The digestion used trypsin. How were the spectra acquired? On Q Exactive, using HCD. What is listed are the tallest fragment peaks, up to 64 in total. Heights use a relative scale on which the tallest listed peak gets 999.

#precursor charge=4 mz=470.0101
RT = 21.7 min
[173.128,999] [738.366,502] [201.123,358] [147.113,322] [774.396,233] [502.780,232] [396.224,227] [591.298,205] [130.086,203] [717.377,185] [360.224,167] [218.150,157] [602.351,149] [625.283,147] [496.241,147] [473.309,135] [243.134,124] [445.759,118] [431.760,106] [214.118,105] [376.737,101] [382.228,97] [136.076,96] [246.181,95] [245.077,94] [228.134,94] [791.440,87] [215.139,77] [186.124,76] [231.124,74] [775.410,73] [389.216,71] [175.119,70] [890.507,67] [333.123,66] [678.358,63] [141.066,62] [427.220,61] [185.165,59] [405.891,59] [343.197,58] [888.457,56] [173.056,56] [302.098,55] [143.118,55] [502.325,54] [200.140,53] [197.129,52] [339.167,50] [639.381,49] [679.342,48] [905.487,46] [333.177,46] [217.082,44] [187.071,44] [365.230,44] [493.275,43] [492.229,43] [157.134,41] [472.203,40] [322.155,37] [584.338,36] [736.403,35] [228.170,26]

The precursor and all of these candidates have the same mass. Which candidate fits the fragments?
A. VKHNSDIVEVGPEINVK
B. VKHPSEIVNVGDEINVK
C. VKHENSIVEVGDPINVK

B fits best. b and y ions that find a matching peak: 7 for A, 15 for B and 7 for C.

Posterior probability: 99%
Explained peaks: 130.086 -> y1-NH3; 147.113 -> y1; 228.170 -> b2; 246.181 -> y2; 302.098 -> int(GDE); 343.197 -> y3-NH3; 360.224 -> y3; 365.230 -> b3; 396.224 -> b7++; 427.220 -> int(PSEI); 445.759 -> b8++; 472.203 -> int(DEIN); 473.309 -> y4; 502.780 -> b9++; 584.338 -> y5-H2O; 602.351 -> y5; 678.358 -> b6; 717.377 -> y6; 774.396 -> y7; 791.440 -> b7; 890.507 -> b8